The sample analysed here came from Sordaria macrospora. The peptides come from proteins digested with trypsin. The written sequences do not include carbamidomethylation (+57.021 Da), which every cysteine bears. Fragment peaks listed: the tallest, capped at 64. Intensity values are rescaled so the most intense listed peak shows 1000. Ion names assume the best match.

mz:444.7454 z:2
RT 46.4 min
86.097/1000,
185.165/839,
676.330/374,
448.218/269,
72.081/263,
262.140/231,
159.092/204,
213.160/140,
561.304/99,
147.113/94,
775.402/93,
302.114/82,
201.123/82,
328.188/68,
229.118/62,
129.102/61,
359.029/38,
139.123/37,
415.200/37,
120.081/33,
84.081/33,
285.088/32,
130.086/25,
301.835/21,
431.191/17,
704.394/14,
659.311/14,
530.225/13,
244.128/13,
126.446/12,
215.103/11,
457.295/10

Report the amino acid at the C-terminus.
That is lysine (K).

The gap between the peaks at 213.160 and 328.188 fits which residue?
Taking the difference yields 115.028, in agreement with aspartate (D), residue mass 115.027.

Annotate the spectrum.
y1 at 147.113, y2 at 262.140, y3 at 448.218, y4 at 561.304, y5 at 676.330, y6 at 775.402, b2 at 213.160, b3 at 328.188, y1-H2O at 129.102, y1-NH3 at 130.086, y2-H2O at 244.128, y3-NH3 at 431.191, a2 at 185.165, int(DI-CO) at 201.123, int(VD) at 215.103, int(DI) at 229.118, int(WD) at 302.114, int(DIW) at 415.200, int(DIWD) at 530.225, V immonium at 72.081, K-NH3 immonium at 84.081, L/I immonium at 86.097, W immonium at 159.092

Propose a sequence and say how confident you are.
LVDIWDK (confidence 0.99)

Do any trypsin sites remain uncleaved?
No, none.

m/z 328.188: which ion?
For m/z 328.188, the assignment is b3: the first 3 residues (LVD), charge 1+.